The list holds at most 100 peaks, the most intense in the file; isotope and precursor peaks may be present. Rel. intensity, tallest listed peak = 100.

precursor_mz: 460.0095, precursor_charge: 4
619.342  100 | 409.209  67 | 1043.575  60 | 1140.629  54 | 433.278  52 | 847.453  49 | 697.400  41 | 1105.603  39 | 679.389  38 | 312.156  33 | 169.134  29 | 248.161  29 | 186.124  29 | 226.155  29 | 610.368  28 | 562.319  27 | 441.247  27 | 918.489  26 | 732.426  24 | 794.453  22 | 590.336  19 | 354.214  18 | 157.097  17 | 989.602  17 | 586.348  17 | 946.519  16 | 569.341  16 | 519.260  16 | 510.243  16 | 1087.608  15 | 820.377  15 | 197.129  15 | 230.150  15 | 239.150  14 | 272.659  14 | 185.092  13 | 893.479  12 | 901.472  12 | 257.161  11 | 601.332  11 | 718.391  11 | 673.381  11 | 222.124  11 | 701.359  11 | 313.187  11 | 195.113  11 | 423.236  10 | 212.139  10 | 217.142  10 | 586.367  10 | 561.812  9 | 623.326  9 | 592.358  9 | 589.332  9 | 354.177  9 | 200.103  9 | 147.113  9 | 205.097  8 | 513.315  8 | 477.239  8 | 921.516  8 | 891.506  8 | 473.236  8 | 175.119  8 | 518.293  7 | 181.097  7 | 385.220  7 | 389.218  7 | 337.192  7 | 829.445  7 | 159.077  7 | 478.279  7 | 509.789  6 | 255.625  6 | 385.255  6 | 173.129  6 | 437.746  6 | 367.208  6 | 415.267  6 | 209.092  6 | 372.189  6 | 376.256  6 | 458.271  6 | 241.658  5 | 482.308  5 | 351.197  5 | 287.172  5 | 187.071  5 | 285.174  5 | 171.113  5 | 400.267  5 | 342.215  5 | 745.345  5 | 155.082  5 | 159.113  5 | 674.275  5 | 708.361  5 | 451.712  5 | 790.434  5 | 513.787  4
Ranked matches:
  SPKQKQPPVDLGEGKTK [99%]
Mass error: -0.9 ppm
Intensity explained: 71%
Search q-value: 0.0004
Order not shown by the fragments: S1-P2
Annotated peaks:
m/z 147.113: y1+
m/z 157.097: b3++
m/z 159.077: internal-GE-CO
m/z 169.134: internal-PV-CO
m/z 171.113: internal-LG
m/z 185.092: b2+
m/z 186.124: internal-GK
m/z 187.071: internal-GE
m/z 195.113: internal-PP
m/z 197.129: internal-PV
m/z 217.142: y4++
m/z 226.155: internal-PK
m/z 230.150: y2-H2O+
m/z 248.161: y2+
m/z 257.161: internal-KQ
m/z 272.659: y5-H2O++
m/z 285.174: b5++
m/z 287.172: internal-GKT
m/z 312.156: internal-PVD
m/z 313.187: b3+
m/z 354.214: internal-PKQ
m/z 372.189: internal-GEGK
m/z 376.256: y3+
m/z 385.220: internal-QKQ
m/z 385.255: internal-KQK
m/z 389.218: b7-NH3++
m/z 409.209: internal-PPVD
m/z 415.267: y4-H2O+
m/z 423.236: b4-H2O+
m/z 433.278: y4+
m/z 437.746: b8-NH3++
m/z 441.247: b4+
m/z 482.308: internal-PKQK
m/z 513.315: internal-KQKQ
m/z 561.812: y11-H2O++
m/z 562.319: y5+
m/z 569.341: b5+
m/z 601.332: y6-H2O+
m/z 610.368: internal-PKQKQ
m/z 619.342: y6+
m/z 679.389: b6-H2O+
m/z 697.400: b6+
m/z 732.426: y7+
m/z 794.453: b7+
m/z 829.445: y8-H2O+
m/z 847.453: y8+
m/z 891.506: b8+
m/z 946.519: y9+
m/z 1043.575: y10+
m/z 1105.603: b10+
m/z 1140.629: y11+

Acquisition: The sample was obtained from Caenorhabditis elegans. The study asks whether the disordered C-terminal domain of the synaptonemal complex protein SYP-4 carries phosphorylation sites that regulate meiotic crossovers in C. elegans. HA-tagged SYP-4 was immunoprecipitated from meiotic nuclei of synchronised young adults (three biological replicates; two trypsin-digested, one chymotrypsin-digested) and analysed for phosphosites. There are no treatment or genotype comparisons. Experimental condition: strain: syp-4::ha(ie29); gfp::cosa-1(meIs8); genotype: HA-tagged SYP-4, GFP-tagged COSA-1; material: meiotic nuclei from germline; time: young adult (48 hours after L1); medium: peptone-enriched nematode growth medium with E. coli OP50; treatment: bait: anti-HA antibody (SYP-4::HA); extract: anti-HA immunoprecipitation, in-gel digestion. The protease used was chymotrypsin.